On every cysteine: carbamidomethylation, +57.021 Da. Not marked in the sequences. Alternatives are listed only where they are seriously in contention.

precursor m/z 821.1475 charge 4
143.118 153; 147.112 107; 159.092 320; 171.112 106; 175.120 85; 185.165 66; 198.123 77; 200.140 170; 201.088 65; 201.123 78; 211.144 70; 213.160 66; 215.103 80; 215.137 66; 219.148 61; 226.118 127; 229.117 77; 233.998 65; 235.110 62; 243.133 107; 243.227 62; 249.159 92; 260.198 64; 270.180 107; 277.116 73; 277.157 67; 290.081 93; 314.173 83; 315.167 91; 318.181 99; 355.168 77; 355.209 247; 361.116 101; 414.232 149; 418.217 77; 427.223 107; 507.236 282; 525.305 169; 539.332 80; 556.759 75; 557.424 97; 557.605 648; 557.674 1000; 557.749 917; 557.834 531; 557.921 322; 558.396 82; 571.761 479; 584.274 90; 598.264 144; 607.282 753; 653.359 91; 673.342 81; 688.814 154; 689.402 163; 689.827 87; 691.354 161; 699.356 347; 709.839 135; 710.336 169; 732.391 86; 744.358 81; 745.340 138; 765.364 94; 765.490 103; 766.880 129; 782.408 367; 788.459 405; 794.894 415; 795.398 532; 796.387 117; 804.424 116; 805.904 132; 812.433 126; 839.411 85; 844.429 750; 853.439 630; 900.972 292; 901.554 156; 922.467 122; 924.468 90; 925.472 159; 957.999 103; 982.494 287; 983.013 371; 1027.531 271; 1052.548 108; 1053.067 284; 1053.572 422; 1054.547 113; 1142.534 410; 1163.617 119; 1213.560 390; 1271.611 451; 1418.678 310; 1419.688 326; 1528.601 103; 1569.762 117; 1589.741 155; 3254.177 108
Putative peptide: [Carbamyl]-SSAVMALQEASEAYLVGLFEDTNLCAIHAK
How sure: 0.90
Elemental formula: C142H225N37O48S2
Calculated monoisotopic mass: 3280.5744 Da
Matched intensity: 26%
Bond coverage: 13 of 29
Protein: Histone H3.2 (H3C15, Q71DI3)
Residues: 87-116
Organism: Homo sapiens
Neutral mass: 3280.561 Da
Residues the ladder does not order: S1-S2, A3-A13, G17-L18, E20-D21, T22-N23, A26-I27, H28-A29
Assigned peaks:
147.112	y1
355.209	y3
539.332	y5
699.356	y6
812.433	y7
1027.531	y9
1271.611	y11
1418.678	y12
709.839	y12²⁺
794.894	y14²⁺
844.429	y15²⁺
900.972	y16²⁺
982.494	y17²⁺
766.880	y28⁴⁺
200.140	y2-H2O
201.123	y2-NH3
710.336	y12²⁺+i
795.398	y14²⁺+i
1419.688	y12+i

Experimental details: Sampled organism(s): Homo sapiens. The sample: strain: NB4; material: cells; medium: RPMI-1640; method: label-free nanoLC-MS/MS, Q Exactive, Top10 HCD. For these spectra the fragmentation method was HCD.